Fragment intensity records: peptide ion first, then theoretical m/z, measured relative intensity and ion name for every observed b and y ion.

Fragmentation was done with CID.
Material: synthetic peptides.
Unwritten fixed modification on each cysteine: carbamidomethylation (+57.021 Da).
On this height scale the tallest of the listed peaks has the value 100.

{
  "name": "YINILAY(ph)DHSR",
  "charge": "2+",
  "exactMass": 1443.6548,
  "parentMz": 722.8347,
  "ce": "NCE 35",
  "mass_to_charge": [262.151, 277.155, 391.198, 399.210, 471.197, 504.282, 514.237, 584.761, 592.263, 617.366, 635.779, 641.303, 688.403, 757.266, 828.304, 931.432, 941.388, 1046.459, 1054.472, 1168.515, 1183.518, 1270.550, 1281.599],
  "height": [16, 13, 48, 15, 7, 33, 17, 33, 15, 24, 9, 14, 19, 49, 100, 12, 93, 6, 15, 19, 12, 4, 2],
  "assignment": ["y2", "b2", "b3", "y3", "y7^2", "b4", "y4", "y9^2", "b9^2", "b5", "b10^2", "y10^2", "b6", "y5", "y6", "b7", "y7", "b8", "y8", "y9", "b9", "b10", "y10"]
}

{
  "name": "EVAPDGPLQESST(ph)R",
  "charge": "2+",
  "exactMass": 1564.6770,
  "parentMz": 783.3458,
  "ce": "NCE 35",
  "mass_to_charge": [300.155, 512.235, 527.732, 530.197, 569.257, 585.245, 633.772, 659.240, 669.290, 718.825, 907.452, 997.435, 1036.495, 1054.456, 1169.483, 1266.536],
  "height": [1, 2, 1, 5, 2, 11, 100, 4, 40, 3, 1, 4, 1, 9, 1, 7],
  "assignment": ["b3", "b5", "y9^2", "y4", "b6", "y10^2", "y11^2", "y5", "y12^2", "y13^2", "b9", "y8", "b10", "y9", "y10", "y11"]
}

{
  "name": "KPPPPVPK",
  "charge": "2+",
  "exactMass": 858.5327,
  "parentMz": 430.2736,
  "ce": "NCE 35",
  "mass_to_charge": [147.113, 226.155, 244.166, 259.160, 269.173, 308.694, 317.700, 323.208, 343.234, 357.221, 366.226, 440.287, 517.313, 537.340, 616.382, 634.392, 713.434, 731.445],
  "height": [3, 20, 21, 1, 1, 2, 10, 3, 11, 5, 100, 2, 5, 8, 29, 26, 4, 23],
  "assignment": ["y1", "b2", "y2", "b5^2", "y5^2", "b6^2", "y6^2", "b3", "y3", "b7^2", "y7^2", "y4", "b5", "y5", "b6", "y6", "b7", "y7"]
}

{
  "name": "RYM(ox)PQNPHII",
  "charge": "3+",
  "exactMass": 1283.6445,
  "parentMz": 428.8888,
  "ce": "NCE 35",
  "mass_to_charge": [132.102, 234.107, 240.152, 245.186, 282.634, 297.174, 320.172, 346.663, 382.245, 403.684, 409.730, 467.207, 479.298, 483.247, 520.740, 564.260, 577.282, 593.341, 692.318, 806.361, 818.452],
  "height": [3, 24, 10, 4, 2, 7, 20, 64, 22, 55, 44, 100, 63, 2, 4, 2, 39, 81, 6, 3, 5],
  "assignment": ["y1", "b3^2", "y4^2", "y2", "b4^2", "y5^2", "b2", "b5^2", "y3", "b6^2", "y7^2", "b3", "y4", "y8^2", "b8^2", "b4", "b9^2", "y5", "b5", "b6", "y7"]
}